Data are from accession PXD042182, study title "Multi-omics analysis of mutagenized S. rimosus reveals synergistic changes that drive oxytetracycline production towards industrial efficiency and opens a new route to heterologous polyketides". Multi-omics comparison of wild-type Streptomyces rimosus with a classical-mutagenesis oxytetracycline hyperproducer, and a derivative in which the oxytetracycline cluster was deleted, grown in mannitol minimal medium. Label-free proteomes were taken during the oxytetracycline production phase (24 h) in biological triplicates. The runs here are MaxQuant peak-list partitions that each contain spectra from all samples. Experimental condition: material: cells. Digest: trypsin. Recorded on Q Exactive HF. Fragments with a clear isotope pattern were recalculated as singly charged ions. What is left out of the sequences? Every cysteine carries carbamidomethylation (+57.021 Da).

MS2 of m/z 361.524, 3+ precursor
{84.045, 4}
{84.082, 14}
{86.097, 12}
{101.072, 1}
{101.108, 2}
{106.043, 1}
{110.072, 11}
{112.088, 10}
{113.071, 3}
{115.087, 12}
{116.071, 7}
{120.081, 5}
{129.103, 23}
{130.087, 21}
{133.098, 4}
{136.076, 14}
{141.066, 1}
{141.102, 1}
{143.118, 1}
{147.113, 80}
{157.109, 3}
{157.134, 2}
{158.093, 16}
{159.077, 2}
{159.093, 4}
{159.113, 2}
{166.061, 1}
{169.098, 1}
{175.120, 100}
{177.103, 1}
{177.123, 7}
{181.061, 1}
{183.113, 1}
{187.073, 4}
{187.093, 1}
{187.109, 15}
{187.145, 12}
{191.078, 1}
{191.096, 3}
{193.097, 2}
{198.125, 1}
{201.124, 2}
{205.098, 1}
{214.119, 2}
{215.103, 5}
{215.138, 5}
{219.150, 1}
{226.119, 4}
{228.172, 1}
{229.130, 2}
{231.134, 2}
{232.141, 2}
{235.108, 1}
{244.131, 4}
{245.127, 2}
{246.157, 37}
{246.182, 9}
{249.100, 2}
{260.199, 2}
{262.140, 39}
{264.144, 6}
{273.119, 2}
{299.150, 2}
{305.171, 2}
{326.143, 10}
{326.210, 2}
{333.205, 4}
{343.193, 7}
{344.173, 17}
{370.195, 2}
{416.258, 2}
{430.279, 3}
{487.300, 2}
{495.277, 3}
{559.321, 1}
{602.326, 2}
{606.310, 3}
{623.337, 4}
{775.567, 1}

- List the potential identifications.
  TLEHDALQR
Match confidence: 99%

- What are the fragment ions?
    84.045 imm E-H2O
  86.097 imm L/I
  101.072 imm Q
  110.072 imm H
  112.088 imm R-NH3
  157.109 y1-H2O
  158.093 y1-NH3
  175.120 y1
  187.145 a2
  215.138 b2
  370.195 y6²⁺
  416.258 y3
  487.300 y4
  602.326 y5

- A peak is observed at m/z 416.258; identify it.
  The ion y3 accounts for m/z 416.258: the last 3 residues (LQR), charge 1+.

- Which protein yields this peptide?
  Neutral metalloproteinase (prtS, A0ABY3Z6J2), residues 29 to 37.

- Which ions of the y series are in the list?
  y1, y3, y4, y5 and y6.